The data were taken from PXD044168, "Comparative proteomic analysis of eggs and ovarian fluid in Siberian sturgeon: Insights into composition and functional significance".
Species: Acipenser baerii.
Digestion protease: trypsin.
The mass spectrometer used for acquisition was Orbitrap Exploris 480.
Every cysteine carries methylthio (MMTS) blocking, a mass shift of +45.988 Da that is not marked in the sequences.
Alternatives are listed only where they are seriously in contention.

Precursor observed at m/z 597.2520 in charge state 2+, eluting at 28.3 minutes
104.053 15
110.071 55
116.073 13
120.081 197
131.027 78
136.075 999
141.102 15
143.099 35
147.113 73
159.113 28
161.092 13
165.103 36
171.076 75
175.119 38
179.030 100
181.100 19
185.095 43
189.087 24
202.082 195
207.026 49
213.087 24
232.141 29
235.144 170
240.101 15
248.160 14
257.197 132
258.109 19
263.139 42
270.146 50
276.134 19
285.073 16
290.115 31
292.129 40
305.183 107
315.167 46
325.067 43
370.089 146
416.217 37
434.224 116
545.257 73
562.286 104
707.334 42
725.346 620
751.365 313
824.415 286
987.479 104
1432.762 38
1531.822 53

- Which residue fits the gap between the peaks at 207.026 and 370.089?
  The residue mass of tyrosine (Y) is 163.063, which matches the gap of 163.063.

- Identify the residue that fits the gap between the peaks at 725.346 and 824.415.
  Observed difference: 99.069. Matching residue: valine (V). Residue mass: 99.068.

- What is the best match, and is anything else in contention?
  GCYVYQEGTK, probability 99%

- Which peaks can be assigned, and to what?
  136.075: immonium Y
147.113: y1
179.030: a2
207.026: b2
235.144: internal YV-CO
248.160: y2
258.109: internal QE
263.139: internal YV
292.129: internal YQ
305.183: y3
370.089: b3
416.217: y4-H2O
434.224: y4
545.257: y5-NH3
562.286: y5
707.334: y6-H2O
725.346: y6
824.415: y7
987.479: y8

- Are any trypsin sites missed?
  There are none.

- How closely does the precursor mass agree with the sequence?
  With a calculated m/z of 597.2519, the error comes to +0.1 ppm.

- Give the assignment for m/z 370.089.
  m/z 370.089 corresponds to b3, i.e. the first 3 residues (GCY), charge 1+.